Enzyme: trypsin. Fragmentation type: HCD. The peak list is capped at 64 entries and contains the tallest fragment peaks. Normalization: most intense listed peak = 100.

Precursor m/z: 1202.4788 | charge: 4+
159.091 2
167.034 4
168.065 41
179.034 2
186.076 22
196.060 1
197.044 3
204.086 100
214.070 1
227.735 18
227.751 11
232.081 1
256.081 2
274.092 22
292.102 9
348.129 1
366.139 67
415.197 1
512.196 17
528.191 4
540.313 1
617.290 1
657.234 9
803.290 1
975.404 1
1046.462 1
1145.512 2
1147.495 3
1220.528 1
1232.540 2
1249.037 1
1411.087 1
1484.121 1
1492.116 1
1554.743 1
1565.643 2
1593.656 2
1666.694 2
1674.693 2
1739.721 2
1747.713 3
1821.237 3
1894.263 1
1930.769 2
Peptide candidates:
1. LDWLGN[Glycan:HexNAc5Hex6Fuc1NeuAc2]C[Carbamidomethyl]SGLNDESYGYK (confidence 90%)
Monoisotopic mass: 4805.8677 Da; Explained intensity: 82%; Cleavages seen: 5 of 17; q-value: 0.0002; Measured neutral mass: 4805.886 Da; Residues whose order the peaks leave open: L1-W3, L4-C7, G9-L10, N11-E13, S14-K18
Identified fragments:
204.086: ox HexNAc
366.139: ox HexHexNAc
168.065: ox HexNAc-2H2O
274.092: ox NeuAc-H2O
186.076: ox HexNAc-H2O
512.196: ox HexHexNAcFuc
657.234: ox HexHexNAcNeuAc
292.102: ox NeuAc
528.191: ox Hex2HexNAc
1147.495: Y1++
159.091: imm. W
1232.540: y11
1145.512: y10
415.197: b3
1411.087: Y4++
1492.116: Y5++
975.404: y8
1220.528: Y1+Fuc++
617.290: y5
1249.037: Y2++